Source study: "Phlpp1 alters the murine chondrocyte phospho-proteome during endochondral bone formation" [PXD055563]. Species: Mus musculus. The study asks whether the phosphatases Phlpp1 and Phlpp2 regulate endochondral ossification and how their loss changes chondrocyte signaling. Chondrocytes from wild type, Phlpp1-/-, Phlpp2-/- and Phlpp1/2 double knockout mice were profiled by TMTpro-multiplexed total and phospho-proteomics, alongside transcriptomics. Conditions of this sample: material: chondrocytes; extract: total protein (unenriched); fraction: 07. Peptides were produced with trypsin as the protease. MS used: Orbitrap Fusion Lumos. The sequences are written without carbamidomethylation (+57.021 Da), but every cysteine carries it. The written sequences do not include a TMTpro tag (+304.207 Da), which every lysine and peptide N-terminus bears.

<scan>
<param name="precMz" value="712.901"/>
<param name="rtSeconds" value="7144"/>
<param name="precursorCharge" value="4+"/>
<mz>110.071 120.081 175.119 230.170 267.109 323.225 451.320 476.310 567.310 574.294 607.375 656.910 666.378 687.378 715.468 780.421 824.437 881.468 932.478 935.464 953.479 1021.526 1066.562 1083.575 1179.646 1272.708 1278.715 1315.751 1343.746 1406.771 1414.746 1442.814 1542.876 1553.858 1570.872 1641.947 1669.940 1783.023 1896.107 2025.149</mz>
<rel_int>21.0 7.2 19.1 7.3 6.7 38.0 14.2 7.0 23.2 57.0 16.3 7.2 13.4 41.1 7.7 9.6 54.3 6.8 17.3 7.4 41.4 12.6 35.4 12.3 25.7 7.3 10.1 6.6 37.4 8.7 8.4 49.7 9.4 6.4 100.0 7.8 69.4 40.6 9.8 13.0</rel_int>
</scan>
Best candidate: FDHGAEAIVPTLFNLVPNSAK (60%)
Observed mass: 2847.575 Da
Fragment matches: H immonium at 110.071, F immonium at 120.081, y1 at 451.320, b2 at 567.310